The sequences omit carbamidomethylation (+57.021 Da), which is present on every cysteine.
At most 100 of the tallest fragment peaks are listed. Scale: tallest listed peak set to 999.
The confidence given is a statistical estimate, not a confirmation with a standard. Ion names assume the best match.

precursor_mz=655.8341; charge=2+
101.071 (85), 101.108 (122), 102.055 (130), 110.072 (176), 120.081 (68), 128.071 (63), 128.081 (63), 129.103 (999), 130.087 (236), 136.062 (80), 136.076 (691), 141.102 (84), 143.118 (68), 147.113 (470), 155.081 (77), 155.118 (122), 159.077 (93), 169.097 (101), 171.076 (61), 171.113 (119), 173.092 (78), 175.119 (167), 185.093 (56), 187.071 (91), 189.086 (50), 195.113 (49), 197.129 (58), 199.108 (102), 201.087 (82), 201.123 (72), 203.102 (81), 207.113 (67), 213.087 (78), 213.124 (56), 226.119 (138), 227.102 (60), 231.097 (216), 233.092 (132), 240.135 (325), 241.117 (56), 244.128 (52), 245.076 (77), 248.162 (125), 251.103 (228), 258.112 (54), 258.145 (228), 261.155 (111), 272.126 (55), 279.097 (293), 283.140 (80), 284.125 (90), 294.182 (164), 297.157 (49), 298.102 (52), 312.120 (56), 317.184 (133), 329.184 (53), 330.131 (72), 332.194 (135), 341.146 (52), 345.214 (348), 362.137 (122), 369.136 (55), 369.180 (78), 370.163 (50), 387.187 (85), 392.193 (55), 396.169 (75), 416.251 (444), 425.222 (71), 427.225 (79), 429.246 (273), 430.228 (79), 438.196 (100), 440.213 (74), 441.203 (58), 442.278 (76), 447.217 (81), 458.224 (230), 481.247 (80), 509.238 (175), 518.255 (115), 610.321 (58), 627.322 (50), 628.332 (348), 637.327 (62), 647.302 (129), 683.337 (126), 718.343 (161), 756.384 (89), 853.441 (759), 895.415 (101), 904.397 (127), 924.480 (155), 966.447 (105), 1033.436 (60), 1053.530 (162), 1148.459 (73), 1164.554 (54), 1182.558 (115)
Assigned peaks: y1 = 147.113, y2 = 248.162, y3 = 345.214, y4 = 416.251, y6 = 628.332, y8 = 756.384, y9 = 853.441, y9++ = 427.225, y10 = 924.480, y11 = 1053.530, y12 = 1182.558, b2 = 258.145, b3 = 387.187, b4 = 458.224, b7 = 683.337, b9 = 895.415, b10 = 966.447, b12 = 1164.554, y1-H2O = 129.103, y1-NH3 = 130.087, y6-H2O = 610.321, y11-H2O++ = 518.255, b2-H2O = 240.135, b2-NH3 = 241.117, b3-H2O = 369.180, b3-NH3 = 370.163, b4-H2O = 440.213, b4-NH3 = 441.203, a1 = 101.108, a4 = 430.228, APG internal = 226.119, APD internal = 284.125, APGA internal = 297.157, EEA-H2O internal = 312.120, EEA internal = 330.131, GAPD internal = 341.146, PGAPD internal = 438.196, PGAPDA internal = 509.238, imm. E = 102.055
Peptide: KEEAPGAPDAPTK - confident
PTMs: none | Molecular formula: C56H91N15O21 | Monoisotopic mass: 1309.6514 Da | Error: +1.7 ppm | Bonds covered: 10 of 12 | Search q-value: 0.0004 | From protein: Uncharacterized protein (CELE_F53G12.8, O01800) | Location: 80-92 | Protein's organism: Caenorhabditis elegans | Observed mass: 1309.654 Da | Order not fixed by the main ion series: G6-A7, P8-D9

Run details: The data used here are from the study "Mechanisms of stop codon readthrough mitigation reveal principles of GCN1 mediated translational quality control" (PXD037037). The study's record names Caenorhabditis elegans and Homo sapiens. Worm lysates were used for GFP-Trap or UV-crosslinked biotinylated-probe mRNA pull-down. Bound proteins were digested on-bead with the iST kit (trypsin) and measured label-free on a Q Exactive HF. Proteins were cut into peptides with trypsin. Mass spectrometer: Q Exactive HF. Fragmentation method: HCD.